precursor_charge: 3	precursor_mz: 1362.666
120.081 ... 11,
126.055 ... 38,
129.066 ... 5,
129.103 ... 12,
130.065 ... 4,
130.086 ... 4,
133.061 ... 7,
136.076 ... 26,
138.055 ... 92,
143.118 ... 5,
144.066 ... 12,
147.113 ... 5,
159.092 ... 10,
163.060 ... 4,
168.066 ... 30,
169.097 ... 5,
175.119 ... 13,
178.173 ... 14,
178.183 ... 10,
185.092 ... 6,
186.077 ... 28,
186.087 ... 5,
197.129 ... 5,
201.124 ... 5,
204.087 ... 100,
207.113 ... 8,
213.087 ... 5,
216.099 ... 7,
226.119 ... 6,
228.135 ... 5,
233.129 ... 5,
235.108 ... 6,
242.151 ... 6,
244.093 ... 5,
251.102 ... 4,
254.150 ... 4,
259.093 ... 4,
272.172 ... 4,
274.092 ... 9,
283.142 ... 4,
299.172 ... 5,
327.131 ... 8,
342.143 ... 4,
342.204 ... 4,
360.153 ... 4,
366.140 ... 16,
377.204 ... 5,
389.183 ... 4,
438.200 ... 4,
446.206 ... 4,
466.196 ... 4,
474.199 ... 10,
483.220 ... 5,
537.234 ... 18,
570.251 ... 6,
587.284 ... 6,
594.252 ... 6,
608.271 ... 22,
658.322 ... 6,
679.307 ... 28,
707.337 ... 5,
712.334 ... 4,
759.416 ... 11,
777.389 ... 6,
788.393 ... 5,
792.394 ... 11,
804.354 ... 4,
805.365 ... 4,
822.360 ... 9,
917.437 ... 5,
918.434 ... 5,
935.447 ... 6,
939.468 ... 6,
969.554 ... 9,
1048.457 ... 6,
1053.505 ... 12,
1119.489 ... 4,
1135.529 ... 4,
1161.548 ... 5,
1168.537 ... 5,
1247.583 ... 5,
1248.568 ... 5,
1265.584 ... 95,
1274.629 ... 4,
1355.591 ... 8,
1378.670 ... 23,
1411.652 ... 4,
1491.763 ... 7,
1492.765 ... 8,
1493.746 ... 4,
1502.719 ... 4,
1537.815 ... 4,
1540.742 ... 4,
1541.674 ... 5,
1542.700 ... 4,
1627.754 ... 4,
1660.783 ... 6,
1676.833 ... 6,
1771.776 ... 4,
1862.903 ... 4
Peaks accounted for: y1 +K (147.113); y3 +TE (377.204); y4 +C(cam) (537.234); y5 +A (608.271); y6 +A (679.307); y7 +I (792.394); y8 +F (939.468); y9 +N (1053.505); y10 +D (1168.537); y11 +P (1265.584); y12 +L (1378.670); y13 +L (1491.763); y15 +GQ (1676.833); b2 +AY (235.108); b5 +SGS (466.196); b6 +Q (594.252); b7 +I (707.337); b8 +D (822.360); b9 +I (935.447); y1-H2O (129.103); y1-NH3 (130.086); y11-H2O (1247.583); y11-NH3 (1248.568); b8-H2O (804.354); b9-H2O (917.437); a2 (207.113); a5 (438.200); internal GQL (299.172); internal PDN (327.131); internal IDI (342.204); internal SGSQ (360.153); internal PDNF (474.199); internal PDNFI (587.284); internal PDNFIA (658.322); imm F (120.081); imm Y (136.076); b9-H2O M+1 (918.434); y13 M+1 (1492.765)
Likeliest peptide: AYSGSQIDILIDQGKDDEFLSNGQLLPDNFIAAC(cam)TEK, firm
Modifications: carbamidomethylation on C34
Bond coverage: 19 of 36
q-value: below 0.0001

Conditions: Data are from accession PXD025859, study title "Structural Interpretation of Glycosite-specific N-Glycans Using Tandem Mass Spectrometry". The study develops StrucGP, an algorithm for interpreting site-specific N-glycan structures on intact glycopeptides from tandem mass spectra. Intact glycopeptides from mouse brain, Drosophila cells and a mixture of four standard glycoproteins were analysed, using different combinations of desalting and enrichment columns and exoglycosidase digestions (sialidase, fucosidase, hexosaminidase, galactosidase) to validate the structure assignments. The sample: organism: Mus musculus; material: brain; treatment: untreated; extract: MAX glycopeptide enrichment. Proteins were subjected to digestion with trypsin. Fragment spectra were generated by HCD and measured on Orbitrap Fusion Lumos.